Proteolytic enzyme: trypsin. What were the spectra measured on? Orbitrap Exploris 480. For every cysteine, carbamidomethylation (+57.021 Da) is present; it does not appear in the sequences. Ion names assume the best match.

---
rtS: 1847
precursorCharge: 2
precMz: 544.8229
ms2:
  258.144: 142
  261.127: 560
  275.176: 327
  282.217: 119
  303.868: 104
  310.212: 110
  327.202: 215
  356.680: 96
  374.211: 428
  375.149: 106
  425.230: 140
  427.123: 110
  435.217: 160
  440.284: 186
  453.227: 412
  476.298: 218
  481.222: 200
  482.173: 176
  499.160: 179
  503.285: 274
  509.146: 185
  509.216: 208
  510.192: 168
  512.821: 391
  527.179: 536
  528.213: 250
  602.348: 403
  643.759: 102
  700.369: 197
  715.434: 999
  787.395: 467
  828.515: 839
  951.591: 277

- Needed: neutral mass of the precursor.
  Applying (m/z − 1.00728) × 2 yields 1087.631 Da.

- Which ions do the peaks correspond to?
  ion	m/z
y2-H2O	258.144
b2	261.127
b3-CH4SO	310.212
internal LVN	327.202
b3	374.211
internal ILVN	440.284
y4	503.285
precursor-CH4SO++	512.821
y5	602.348
y6	715.434
y7	828.515

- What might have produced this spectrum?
  M(ox)LILVNIEK
Posterior probability: 0.99
Next best: none close

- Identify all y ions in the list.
  y4, y5, y6 and y7.

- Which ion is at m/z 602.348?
  Peak m/z 602.348 -> y5: the last 5 residues (VNIEK), charge 1+.

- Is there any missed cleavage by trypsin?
  No missed sites.

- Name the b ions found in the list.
  b2 and b3.